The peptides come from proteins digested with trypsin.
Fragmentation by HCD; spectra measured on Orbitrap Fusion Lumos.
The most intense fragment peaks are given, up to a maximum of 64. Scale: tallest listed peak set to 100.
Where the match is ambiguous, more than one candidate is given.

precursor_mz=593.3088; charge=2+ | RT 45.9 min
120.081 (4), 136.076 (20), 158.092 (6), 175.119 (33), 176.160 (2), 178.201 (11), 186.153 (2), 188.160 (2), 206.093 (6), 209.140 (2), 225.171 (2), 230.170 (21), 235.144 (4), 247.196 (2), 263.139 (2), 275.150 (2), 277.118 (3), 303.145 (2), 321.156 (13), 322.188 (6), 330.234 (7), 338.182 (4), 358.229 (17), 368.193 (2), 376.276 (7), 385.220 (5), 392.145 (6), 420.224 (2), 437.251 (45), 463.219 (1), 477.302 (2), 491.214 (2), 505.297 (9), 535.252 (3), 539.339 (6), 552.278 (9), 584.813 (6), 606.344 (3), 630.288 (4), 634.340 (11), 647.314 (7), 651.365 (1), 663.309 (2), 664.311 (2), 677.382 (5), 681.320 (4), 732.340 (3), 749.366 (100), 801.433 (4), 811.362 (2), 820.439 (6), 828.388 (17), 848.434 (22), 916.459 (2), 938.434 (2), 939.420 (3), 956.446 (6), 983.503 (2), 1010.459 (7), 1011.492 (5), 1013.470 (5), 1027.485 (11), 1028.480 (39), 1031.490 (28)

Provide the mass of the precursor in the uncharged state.
Neutral mass: 1184.603 Da; formula: (m/z − 1.00728) × 2.

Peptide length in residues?
Number of residues: 7.

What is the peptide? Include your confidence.
[TMT6plex]-QFEDVYR (99%)

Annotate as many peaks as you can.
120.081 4 imm F
136.076 20 imm Y
158.092 6 y(1)-17
175.119 33 y(1)
176.160 2 unknown
178.201 11 unknown
186.153 2 unknown
188.160 2 unknown
206.093 6 unknown
209.140 2 unknown
225.171 2 unknown
230.170 21 intact tag
235.144 4 int VY-28
247.196 2 unknown
263.139 2 int VY
275.150 2 unknown
277.118 3 int FE
303.145 2 unknown
321.156 13 y(2)-17
322.188 6 unknown
330.234 7 a(1)
338.182 4 y(2)
358.229 17 b(1)
368.193 2 unknown
376.276 7 unknown
385.220 5 unknown
392.145 6 int FED
420.224 2 y(3)-17
437.251 45 y(3)
463.219 1 unknown
477.302 2 a(2)
491.214 2 int FEDV
505.297 9 b(2)
535.252 3 y(4)-17
539.339 6 unknown
552.278 9 y(4)
584.813 6 unknown
606.344 3 a(3)
630.288 4 unknown
634.340 11 b(3)
647.314 7 unknown
651.365 1 unknown
663.309 2 y(5)-18
664.311 2 unknown
677.382 5 unknown
681.320 4 y(5)
732.340 3 b(4)-17
749.366 100 b(4)
801.433 4 unknown
811.362 2 y(6)-17
820.439 6 a(5)
828.388 17 y(6)
848.434 22 b(5)
916.459 2 unknown
938.434 2 unknown
939.420 3 unknown
956.446 6 unknown
983.503 2 a(6)
1010.459 7 unknown
1011.492 5 b(6)
1013.470 5 unknown
1027.485 11 unknown
1028.480 39 unknown
1031.490 28 unknown

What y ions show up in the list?
y1, y2, y3, y4, y5 and y6.

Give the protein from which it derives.
Arylacetamide deacetylase (Aadac, Q99PG0), residues 155 to 161.

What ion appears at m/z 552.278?
m/z 552.278, ion y(4), the last 4 residues (DVYR), charge 1+.